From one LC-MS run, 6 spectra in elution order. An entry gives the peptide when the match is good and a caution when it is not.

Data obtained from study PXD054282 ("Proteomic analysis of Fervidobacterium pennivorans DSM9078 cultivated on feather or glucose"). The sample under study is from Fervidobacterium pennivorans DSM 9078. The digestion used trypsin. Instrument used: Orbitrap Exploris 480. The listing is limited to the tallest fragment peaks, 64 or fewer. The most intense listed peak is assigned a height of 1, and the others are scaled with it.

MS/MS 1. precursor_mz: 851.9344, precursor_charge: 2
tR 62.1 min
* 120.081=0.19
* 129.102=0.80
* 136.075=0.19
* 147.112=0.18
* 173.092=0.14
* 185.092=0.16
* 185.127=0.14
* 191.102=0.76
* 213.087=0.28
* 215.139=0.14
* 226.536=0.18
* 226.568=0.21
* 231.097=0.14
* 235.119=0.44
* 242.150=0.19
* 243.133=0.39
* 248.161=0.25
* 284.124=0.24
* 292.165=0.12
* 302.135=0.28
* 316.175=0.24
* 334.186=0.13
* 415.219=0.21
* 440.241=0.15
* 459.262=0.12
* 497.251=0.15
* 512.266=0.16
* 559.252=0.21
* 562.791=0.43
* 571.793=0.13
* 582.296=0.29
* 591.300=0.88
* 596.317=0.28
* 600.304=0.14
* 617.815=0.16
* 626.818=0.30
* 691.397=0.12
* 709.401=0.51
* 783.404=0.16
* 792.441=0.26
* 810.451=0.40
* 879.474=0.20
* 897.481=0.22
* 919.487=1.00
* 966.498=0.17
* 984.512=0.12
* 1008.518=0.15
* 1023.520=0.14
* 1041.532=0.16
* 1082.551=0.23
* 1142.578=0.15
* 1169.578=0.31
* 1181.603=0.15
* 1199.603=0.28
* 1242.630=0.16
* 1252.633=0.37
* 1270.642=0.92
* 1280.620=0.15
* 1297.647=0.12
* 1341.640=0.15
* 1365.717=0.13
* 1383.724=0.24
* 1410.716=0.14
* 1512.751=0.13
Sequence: HPVYVLTSSGTGALETA - 99%
Identified fragments: 136.075 Imm-Y, 173.092 y(2)-18, 185.127 int. AL, 191.102 y(2), 213.087 int. ET-18, 215.139 int. LT, 231.097 int. ET, 235.119 b(2), 242.150 int. GAL, 243.133 int. LE, 302.135 y(3)-18, 316.175 b(3)-18, 334.186 b(3), 415.219 y(4)-18, 440.241 b(8)-18^2, 459.262 int. PVYV, 497.251 b(4), 512.266 b(10)-18^2, 562.791 b(11)-18^2, 571.793 b(11)^2, 591.300 b(12)-18^2, 596.317 b(5), 600.304 b(12)^2, 626.818 b(13)-18^2, 691.397 b(6)-18, 709.401 b(6), 792.441 b(7)-18, 810.451 b(7), 879.474 b(8)-18, 897.481 b(8), 966.498 b(9)-18, 984.512 b(9), 1023.520 b(10)-18, 1041.532 b(10), 1142.578 b(11), 1181.603 b(12)-18, 1199.603 b(12), 1252.633 b(13)-18, 1270.642 b(13), 1365.717 b(14)-18, 1383.724 b(14)

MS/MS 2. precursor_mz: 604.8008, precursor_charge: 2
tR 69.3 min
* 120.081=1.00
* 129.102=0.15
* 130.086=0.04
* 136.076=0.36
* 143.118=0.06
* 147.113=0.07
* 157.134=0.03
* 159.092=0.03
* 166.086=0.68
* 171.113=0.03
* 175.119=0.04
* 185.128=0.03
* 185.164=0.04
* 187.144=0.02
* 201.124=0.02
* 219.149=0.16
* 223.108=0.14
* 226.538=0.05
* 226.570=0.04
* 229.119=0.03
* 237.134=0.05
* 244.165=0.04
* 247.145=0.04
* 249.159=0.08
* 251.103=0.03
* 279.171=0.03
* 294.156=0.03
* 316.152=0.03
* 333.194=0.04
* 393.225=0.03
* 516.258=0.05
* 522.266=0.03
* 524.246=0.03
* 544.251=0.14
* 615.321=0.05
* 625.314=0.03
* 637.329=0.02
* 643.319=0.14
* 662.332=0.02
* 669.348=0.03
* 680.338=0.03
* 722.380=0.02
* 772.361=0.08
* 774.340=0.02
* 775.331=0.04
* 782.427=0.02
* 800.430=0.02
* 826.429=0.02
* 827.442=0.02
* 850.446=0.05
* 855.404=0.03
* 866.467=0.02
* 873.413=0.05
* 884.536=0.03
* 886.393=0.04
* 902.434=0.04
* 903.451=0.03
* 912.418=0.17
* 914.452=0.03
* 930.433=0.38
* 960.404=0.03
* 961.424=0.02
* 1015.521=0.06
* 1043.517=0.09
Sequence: SYGVHVETGIF - 99%
Identified fragments: 120.081 Imm-F, 136.076 Imm-Y, 143.118 int. GI-28, 166.086 y(1), 171.113 int. GI, 201.124 int. VE-28, 223.108 a(2), 229.119 int. VE, 237.134 int. VH, 251.103 b(2), 279.171 y(2), 294.156 int. GVH, 393.225 int. GVHV, 516.258 a(5), 522.266 b(10)^2, 544.251 b(5), 615.321 a(6), 625.314 b(6)-18, 643.319 b(6), 772.361 b(7), 855.404 b(8)-18, 873.413 b(8), 902.434 a(9), 912.418 b(9)-18, 930.433 b(9), 1015.521 a(10), 1043.517 b(10)

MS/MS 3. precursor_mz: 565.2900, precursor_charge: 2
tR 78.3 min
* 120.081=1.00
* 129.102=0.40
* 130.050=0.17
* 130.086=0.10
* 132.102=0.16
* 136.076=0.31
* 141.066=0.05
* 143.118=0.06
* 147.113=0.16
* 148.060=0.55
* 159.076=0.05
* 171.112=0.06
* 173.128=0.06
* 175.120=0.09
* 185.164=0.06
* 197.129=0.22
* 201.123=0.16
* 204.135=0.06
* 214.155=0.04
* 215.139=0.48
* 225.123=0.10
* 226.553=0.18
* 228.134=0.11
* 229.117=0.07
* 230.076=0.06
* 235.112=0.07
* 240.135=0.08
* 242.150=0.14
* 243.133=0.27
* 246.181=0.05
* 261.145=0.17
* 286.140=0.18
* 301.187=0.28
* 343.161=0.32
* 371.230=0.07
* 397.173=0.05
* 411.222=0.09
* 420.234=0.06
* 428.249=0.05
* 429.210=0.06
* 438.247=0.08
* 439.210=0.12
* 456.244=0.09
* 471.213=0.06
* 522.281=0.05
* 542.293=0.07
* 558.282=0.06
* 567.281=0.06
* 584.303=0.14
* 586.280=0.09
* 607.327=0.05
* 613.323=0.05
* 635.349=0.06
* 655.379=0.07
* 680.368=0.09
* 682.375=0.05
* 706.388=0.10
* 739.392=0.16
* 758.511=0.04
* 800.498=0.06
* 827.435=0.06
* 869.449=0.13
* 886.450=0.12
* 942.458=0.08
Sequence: INDLQLGDIE - 99%
Identified fragments: 130.050 y(1)-18, 148.060 y(1), 228.134 b(2), 243.133 y(2)-18, 261.145 y(2), 286.140 int. LGD, 343.161 b(3), 428.249 a(4), 456.244 b(4), 567.281 b(5)-17, 584.303 b(5), 680.368 b(6)-17

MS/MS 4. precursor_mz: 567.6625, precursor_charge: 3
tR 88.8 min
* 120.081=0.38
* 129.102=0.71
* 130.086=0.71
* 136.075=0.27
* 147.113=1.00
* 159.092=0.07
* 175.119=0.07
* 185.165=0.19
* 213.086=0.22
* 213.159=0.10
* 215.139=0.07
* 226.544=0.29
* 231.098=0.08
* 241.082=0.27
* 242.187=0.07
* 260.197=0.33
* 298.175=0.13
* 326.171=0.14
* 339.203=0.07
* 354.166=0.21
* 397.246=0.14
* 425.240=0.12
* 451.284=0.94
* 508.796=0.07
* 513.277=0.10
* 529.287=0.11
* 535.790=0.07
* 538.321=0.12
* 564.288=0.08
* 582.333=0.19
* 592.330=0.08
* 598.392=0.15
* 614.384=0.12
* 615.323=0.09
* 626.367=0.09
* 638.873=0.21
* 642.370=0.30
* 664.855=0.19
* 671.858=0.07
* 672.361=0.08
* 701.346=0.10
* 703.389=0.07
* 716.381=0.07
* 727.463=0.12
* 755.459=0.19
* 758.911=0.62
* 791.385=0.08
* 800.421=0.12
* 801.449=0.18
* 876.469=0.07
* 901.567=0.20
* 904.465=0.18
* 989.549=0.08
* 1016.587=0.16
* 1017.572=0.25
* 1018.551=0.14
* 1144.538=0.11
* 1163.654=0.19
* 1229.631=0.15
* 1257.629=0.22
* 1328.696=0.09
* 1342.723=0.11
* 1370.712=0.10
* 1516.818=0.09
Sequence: VIT[Dehydrated]ELFDFRPGAIIK - 80%; or VITE[Dehydrated]LFDFRPGAIIK - 10%
Localization is not certain.
Identified fragments for the first candidate: 120.081 Imm-F, 129.102 y(1)-18, 130.086 y(1)-17, 147.113 y(1), 185.165 a(2), 213.086 int. T[Dehydrated]E, 213.159 b(2), 242.187 y(2)-18, 260.197 y(2), 326.171 int. IT[Dehydrated]E, 339.203 int. PGAI, 397.246 a(4), 425.240 b(4), 451.284 y(8)^2, 508.796 y(9)^2, 538.321 b(5), 582.333 y(10)^2, 598.392 y(6), 638.873 y(11)^2, 664.855 b(12)^2, 703.389 y(12)^2, 800.421 b(7), 801.449 y(14)^2, 901.567 y(8), 1016.587 y(9), 1163.654 y(10), 1328.696 b(12)

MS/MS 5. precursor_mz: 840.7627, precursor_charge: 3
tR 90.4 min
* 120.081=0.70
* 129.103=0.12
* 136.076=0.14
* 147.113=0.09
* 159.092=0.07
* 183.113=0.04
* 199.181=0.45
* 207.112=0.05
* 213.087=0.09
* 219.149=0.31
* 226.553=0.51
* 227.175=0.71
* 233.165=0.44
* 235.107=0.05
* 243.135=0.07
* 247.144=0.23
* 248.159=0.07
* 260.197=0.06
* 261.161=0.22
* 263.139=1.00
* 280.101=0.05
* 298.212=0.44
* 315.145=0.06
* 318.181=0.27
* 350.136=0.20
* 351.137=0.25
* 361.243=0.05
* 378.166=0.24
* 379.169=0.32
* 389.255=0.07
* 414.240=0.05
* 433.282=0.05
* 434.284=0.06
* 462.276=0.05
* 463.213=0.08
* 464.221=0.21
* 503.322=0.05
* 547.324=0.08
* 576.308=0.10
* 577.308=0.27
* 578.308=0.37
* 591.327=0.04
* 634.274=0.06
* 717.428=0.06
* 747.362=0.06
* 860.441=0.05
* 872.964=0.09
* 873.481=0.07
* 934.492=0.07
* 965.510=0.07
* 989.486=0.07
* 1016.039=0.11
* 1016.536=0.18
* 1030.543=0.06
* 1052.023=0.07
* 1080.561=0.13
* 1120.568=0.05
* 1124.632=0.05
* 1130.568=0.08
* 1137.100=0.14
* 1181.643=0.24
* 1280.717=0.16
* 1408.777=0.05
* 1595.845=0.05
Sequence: FLGVSEYEWQVGGVNHGIWLTK as its M+1 isotope - 99%
Identified fragments: 120.081 Imm-F, 129.103 y(1)-18, 136.076 Imm-Y, 147.113 y(1), 159.092 Imm-W, 233.165 a(2), 248.159 y(2), 261.161 b(2), 318.181 b(3), 361.243 y(3), 547.324 y(4), 591.327 y(11)^2, 717.428 y(6), 1052.023 y(18)^2, 1124.632 y(10), 1181.643 y(11), 1280.717 y(12), 1408.777 y(13)

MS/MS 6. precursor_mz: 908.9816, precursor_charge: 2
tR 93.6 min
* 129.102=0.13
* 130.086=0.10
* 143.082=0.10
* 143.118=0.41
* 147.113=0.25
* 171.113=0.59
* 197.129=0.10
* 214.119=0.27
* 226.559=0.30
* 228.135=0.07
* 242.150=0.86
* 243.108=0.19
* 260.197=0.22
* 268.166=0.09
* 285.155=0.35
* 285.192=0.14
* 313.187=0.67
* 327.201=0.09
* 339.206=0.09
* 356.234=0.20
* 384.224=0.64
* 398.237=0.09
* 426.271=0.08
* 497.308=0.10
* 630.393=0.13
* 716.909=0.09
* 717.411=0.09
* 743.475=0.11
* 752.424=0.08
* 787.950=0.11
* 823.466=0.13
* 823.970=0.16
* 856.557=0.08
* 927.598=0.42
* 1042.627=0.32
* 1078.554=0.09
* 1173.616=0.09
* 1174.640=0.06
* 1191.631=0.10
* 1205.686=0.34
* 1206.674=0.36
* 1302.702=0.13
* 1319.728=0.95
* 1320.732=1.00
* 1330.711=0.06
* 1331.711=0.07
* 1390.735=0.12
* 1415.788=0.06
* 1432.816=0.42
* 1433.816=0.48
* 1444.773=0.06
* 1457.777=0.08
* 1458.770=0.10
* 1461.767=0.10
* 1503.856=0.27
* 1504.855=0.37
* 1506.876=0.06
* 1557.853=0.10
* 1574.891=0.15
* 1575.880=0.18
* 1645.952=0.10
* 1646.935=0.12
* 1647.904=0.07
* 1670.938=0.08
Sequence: NQLAALQEAQVIFESR - 35%; or LTNPSNISATLREC[Carbamidomethyl]LK - 15%
The evidence is split between these peptides.
Identified fragments for the first candidate: 243.108 b(2), 1078.554 y(9), 1390.735 y(12), 1461.767 y(13), 1557.853 y(14)-17